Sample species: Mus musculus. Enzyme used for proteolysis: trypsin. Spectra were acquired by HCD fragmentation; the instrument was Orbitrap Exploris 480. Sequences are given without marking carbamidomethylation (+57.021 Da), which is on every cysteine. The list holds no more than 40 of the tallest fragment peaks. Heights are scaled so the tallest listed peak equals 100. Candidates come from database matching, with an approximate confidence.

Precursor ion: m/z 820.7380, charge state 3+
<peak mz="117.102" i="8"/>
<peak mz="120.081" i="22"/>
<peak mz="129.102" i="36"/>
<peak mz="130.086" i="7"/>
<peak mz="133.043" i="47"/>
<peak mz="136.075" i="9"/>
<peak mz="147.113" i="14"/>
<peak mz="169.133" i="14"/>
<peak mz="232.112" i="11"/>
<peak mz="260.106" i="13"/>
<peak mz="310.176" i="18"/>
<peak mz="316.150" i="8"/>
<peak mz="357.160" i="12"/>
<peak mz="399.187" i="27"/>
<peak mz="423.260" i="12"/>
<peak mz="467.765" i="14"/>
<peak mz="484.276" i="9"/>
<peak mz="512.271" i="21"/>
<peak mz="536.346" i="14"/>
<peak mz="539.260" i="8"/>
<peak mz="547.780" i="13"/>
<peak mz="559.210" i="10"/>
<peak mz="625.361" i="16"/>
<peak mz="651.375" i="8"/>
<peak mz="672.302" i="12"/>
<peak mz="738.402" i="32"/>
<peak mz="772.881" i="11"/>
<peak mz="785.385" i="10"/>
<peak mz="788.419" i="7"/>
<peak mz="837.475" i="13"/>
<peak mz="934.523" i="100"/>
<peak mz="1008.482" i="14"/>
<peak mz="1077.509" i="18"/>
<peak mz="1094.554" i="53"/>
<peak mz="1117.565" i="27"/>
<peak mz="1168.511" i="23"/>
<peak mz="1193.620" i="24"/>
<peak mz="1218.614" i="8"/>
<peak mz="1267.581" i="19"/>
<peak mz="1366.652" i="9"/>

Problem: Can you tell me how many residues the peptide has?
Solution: Its length is 22 residues.

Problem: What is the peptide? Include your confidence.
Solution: VKEMFGSGTACVVCPVSDILYK [0.99]

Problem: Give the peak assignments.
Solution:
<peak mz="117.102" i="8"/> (unknown)
<peak mz="120.081" i="22"/> (imm(F))
<peak mz="129.102" i="36"/> (y1-18)
<peak mz="130.086" i="7"/> (y1-17)
<peak mz="133.043" i="47"/> (imm(C(cam)))
<peak mz="136.075" i="9"/> (imm(Y))
<peak mz="147.113" i="14"/> (y1)
<peak mz="169.133" i="14"/> (unknown)
<peak mz="232.112" i="11"/> (int(CV-28))
<peak mz="260.106" i="13"/> (int(CV))
<peak mz="310.176" i="18"/> (y2)
<peak mz="316.150" i="8"/> (int(SDI))
<peak mz="357.160" i="12"/> (int(VCP))
<peak mz="399.187" i="27"/> (int(PVSD))
<peak mz="423.260" i="12"/> (y3)
<peak mz="467.765" i="14"/> (y8^2)
<peak mz="484.276" i="9"/> (unknown)
<peak mz="512.271" i="21"/> (int(PVSDI))
<peak mz="536.346" i="14"/> (y4)
<peak mz="539.260" i="8"/> (unknown)
<peak mz="547.780" i="13"/> (y9^2)
<peak mz="559.210" i="10"/> (unknown)
<peak mz="625.361" i="16"/> (unknown)
<peak mz="651.375" i="8"/> (y5)
<peak mz="672.302" i="12"/> (unknown)
<peak mz="738.402" i="32"/> (y6)
<peak mz="772.881" i="11"/> (unknown)
<peak mz="785.385" i="10"/> (unknown)
<peak mz="788.419" i="7"/> (unknown)
<peak mz="837.475" i="13"/> (y7)
<peak mz="934.523" i="100"/> (y8)
<peak mz="1008.482" i="14"/> (b10)
<peak mz="1077.509" i="18"/> (unknown)
<peak mz="1094.554" i="53"/> (y9)
<peak mz="1117.565" i="27"/> (unknown)
<peak mz="1168.511" i="23"/> (b11)
<peak mz="1193.620" i="24"/> (y10)
<peak mz="1218.614" i="8"/> (unknown)
<peak mz="1267.581" i="19"/> (b12)
<peak mz="1366.652" i="9"/> (b13)